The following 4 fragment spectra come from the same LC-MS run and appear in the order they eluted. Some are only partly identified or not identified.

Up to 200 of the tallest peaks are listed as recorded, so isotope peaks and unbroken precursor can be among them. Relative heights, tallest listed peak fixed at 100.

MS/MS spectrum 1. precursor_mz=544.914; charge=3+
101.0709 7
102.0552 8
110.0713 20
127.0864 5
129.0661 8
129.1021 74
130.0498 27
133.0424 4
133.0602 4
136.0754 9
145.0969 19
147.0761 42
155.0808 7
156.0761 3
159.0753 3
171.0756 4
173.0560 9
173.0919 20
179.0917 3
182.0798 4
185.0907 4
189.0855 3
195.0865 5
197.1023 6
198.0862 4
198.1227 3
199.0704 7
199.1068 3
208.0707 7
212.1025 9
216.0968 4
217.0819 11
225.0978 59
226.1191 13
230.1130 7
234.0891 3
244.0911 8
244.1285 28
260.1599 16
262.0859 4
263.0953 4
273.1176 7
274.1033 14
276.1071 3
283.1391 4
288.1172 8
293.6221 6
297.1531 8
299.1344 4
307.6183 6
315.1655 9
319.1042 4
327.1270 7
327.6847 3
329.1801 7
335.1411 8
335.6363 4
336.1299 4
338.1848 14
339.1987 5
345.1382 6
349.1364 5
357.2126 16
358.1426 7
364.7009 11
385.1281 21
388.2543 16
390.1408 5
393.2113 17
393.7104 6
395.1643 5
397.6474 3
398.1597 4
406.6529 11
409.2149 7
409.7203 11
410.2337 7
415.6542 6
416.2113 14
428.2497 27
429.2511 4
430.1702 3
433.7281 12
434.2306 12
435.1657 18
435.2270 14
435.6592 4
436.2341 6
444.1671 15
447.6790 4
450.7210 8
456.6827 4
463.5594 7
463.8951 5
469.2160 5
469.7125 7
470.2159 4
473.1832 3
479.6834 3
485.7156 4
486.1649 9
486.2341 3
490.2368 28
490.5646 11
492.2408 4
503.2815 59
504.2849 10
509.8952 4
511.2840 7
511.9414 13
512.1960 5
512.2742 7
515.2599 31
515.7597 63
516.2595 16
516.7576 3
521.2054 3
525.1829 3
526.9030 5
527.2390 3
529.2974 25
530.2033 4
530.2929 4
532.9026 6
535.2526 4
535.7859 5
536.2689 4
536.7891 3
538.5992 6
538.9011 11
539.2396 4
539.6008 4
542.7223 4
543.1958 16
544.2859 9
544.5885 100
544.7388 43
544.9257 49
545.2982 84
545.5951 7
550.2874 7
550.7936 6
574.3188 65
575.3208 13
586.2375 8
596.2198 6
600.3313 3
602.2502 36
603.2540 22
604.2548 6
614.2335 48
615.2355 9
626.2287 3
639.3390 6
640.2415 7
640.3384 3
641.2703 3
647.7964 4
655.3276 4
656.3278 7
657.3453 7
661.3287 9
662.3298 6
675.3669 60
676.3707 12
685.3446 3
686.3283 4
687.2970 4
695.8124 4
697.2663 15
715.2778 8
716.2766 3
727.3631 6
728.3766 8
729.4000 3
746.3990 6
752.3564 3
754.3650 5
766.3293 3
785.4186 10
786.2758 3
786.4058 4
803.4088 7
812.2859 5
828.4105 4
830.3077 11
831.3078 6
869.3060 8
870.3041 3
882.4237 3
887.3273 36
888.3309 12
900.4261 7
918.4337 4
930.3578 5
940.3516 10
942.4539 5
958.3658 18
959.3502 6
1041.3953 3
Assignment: no reliable match

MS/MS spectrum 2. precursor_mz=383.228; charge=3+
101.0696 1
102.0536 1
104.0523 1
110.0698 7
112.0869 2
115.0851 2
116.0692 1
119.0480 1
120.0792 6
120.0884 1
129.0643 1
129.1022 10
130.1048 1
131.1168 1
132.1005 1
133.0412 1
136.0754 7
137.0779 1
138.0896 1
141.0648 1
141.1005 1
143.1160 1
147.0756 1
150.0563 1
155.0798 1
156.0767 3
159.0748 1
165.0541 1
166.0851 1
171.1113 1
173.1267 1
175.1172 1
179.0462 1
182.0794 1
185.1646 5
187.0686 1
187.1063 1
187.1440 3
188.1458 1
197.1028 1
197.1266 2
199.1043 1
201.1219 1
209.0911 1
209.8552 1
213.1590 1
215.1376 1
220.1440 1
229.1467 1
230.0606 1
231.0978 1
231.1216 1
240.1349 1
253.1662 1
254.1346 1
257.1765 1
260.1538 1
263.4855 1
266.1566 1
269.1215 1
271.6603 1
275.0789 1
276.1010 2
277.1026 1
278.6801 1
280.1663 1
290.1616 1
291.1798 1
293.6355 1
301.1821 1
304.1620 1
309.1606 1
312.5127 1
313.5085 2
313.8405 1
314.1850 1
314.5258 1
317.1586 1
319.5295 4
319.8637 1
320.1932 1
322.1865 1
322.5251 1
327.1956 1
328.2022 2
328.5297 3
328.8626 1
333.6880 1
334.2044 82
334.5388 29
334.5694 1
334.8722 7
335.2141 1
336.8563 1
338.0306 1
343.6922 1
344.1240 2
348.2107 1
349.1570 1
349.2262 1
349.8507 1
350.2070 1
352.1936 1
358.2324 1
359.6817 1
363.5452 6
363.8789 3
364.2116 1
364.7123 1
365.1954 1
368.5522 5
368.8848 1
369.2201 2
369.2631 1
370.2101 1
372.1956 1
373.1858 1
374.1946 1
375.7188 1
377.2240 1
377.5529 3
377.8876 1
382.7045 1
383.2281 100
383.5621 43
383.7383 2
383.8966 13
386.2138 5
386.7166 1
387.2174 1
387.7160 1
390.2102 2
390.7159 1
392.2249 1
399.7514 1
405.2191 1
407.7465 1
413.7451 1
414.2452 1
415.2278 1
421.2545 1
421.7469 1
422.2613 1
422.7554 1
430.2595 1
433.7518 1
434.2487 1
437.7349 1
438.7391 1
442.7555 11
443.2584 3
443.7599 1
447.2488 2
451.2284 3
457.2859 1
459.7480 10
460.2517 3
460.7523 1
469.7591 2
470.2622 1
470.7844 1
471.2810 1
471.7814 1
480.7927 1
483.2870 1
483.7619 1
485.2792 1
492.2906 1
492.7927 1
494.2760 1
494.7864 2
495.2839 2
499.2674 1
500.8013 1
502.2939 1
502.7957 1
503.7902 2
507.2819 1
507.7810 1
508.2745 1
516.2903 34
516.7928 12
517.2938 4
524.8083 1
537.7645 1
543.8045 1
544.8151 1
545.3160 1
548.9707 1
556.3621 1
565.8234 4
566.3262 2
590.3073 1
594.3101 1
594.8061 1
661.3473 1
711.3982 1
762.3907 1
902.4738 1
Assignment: VLRTARERF
Confidence in the match: 98%
Peaks accounted for: 102.0536 imm E, 112.0869 imm R-NH3, 120.0792 imm F, 166.0851 y1, 185.1646 a2, 213.1590 b2, 322.1865 y2, 349.2262 b6++, 350.2070 y8+++, 369.2631 b3, 377.2240 parent-H2O+++, 377.5529 parent-NH3+++, 377.8876 parent-NH3+++ isotope, 383.2281 parent+++, 383.5621 parent+++ isotope, 383.8966 parent+++ 2nd isotope, 390.2102 y6++, 390.7159 y6++ isotope, 413.7451 b7++, 414.2452 b7++ isotope, 451.2284 y3, 459.7480 y7-NH3++, 460.2517 y7-NH3++ isotope, 460.7523 y7-NH3++ 2nd isotope, 483.2870 b8-NH3++, 516.2903 y8-NH3++, 516.7928 y8-NH3++ isotope, 517.2938 y8-NH3++ 2nd isotope, 590.3073 y4-NH3, 762.3907 y6-NH3

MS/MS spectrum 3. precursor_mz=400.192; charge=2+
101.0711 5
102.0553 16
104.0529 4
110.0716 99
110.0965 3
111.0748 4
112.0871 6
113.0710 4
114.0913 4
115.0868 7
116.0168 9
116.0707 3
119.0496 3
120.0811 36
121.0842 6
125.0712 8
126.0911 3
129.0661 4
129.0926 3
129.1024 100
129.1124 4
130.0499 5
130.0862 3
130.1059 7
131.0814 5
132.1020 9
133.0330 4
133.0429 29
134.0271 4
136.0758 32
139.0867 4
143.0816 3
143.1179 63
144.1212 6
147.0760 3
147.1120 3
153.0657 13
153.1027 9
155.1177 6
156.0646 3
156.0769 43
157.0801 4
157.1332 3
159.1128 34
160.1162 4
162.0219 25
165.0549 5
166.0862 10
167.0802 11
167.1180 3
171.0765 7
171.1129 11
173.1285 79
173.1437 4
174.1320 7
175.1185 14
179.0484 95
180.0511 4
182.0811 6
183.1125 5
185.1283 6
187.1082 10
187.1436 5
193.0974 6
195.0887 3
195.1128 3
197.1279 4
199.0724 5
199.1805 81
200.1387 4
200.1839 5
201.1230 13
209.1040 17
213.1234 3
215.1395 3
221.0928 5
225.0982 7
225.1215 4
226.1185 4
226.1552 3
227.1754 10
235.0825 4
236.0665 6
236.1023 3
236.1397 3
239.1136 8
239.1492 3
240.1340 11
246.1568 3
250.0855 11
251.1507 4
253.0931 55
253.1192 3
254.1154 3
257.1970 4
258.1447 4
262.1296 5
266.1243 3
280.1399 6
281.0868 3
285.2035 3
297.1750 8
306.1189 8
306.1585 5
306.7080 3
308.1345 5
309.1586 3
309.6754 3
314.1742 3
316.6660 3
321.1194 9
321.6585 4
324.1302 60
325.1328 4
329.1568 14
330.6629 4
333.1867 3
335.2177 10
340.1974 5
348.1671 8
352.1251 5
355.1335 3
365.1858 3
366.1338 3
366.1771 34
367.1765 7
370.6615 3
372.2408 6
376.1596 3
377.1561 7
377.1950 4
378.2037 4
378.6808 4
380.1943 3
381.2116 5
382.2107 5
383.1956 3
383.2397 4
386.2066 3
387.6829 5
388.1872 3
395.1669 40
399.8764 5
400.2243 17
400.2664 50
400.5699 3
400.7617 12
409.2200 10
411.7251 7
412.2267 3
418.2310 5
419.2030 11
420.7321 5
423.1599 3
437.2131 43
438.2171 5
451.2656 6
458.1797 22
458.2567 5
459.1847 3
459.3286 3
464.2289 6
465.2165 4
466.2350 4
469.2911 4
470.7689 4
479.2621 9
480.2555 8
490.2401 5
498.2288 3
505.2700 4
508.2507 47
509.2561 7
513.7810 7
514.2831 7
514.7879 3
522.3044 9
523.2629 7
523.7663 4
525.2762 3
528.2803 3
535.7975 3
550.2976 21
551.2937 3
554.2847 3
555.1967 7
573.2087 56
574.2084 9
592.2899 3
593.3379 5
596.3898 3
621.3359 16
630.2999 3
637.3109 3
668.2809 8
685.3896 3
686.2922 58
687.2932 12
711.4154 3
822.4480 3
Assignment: LLDHAAC[Carbamidomethyl]
Confidence in the match: 85%
Peaks accounted for: 110.0716 imm H, 111.0748 imm H isotope, 133.0429 imm C(cam), 179.0484 y1, 180.0511 y1 isotope, 199.1805 a2, 200.1839 a2 isotope, 227.1754 b2, 240.1340 b4++, 250.0855 y2, 280.1399 internal HAA, 321.1194 y3, 324.1302 internal DHA, 325.1328 internal DHA isotope, 366.1771 internal LDH, 367.1765 internal LDH isotope, 395.1669 internal DHAA, 437.2131 internal LDHA, 438.2171 internal LDHA isotope, 451.2656 a4, 458.1797 y4, 459.1847 y4 isotope, 479.2621 b4, 522.3044 a5, 550.2976 b5, 555.1967 y5-H2O, 573.2087 y5, 574.2084 y5 isotope, 593.3379 a6, 621.3359 b6, 668.2809 y6-H2O, 686.2922 y6, 687.2932 y6 isotope

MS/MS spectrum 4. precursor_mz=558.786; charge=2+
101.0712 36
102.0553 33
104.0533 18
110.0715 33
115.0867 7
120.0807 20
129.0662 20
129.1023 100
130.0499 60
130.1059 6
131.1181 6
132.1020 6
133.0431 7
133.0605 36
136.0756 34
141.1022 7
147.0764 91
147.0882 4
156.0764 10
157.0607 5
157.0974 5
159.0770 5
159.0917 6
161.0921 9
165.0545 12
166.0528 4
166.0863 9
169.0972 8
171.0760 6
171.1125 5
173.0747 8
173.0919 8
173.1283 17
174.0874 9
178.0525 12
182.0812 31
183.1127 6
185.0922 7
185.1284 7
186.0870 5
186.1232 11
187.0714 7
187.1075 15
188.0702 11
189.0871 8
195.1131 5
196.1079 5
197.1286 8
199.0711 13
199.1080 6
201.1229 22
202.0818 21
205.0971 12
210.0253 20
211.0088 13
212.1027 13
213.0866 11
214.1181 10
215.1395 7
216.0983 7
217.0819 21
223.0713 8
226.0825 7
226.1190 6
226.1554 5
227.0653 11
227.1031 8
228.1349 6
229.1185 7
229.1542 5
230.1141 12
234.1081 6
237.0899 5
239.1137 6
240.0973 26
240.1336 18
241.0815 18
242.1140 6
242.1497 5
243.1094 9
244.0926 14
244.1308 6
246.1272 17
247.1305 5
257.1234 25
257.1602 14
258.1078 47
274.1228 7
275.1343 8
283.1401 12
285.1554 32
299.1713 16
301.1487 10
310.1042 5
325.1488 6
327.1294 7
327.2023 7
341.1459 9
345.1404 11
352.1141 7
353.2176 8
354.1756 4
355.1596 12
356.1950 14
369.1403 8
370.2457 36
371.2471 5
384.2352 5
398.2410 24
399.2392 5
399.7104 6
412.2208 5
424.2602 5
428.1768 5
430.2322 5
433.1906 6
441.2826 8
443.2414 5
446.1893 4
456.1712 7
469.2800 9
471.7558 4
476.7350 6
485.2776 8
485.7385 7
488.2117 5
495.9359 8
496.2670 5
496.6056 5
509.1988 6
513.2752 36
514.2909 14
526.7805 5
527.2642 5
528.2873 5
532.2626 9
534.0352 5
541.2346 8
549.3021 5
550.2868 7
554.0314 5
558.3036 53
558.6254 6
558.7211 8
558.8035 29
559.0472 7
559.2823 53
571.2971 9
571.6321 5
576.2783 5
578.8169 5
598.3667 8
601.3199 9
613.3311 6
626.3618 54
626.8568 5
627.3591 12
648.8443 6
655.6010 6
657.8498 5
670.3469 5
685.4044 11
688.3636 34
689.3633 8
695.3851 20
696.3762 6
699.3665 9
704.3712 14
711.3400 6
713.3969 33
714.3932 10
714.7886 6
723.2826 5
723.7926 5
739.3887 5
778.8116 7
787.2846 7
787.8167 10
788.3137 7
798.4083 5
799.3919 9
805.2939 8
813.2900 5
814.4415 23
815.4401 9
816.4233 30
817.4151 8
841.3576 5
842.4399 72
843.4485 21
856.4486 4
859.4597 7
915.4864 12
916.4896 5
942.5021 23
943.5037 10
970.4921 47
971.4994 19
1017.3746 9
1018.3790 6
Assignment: GARVELSEQQ
Confidence in the match: 90%
Peaks accounted for: 101.0712 a2, 102.0553 imm E, 129.0662 b2, 130.0499 y1-NH3, 147.0764 y1, 257.1234 y2-H2O, 258.1078 y2-NH3, 275.1343 y2, 327.1294 internal SEQ-H2O, 345.1404 internal SEQ, 384.2352 b4, 513.2752 b5, 598.3667 a6, 626.3618 b6, 627.3591 b6 isotope, 695.3851 b7-H2O, 696.3762 b7-NH3, 713.3969 b7, 814.4415 a8, 815.4401 a8 isotope, 842.4399 b8, 843.4485 b8 isotope, 942.5021 a9, 943.5037 a9 isotope, 970.4921 b9, 971.4994 b9 isotope

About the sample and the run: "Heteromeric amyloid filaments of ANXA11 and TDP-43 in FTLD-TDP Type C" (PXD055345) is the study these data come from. organism=Homo sapiens. Conditions of this sample: material: prefrontal cortex, sarkosyl-insoluble filament extract; clinical group: FTLD-TDP type C; extract: sarkosyl-insoluble, chymotrypsin digest; fraction: 1. Proteins were subjected to digestion with chymotrypsin. Recorded with HCD fragmentation (instrument: Q Exactive Plus).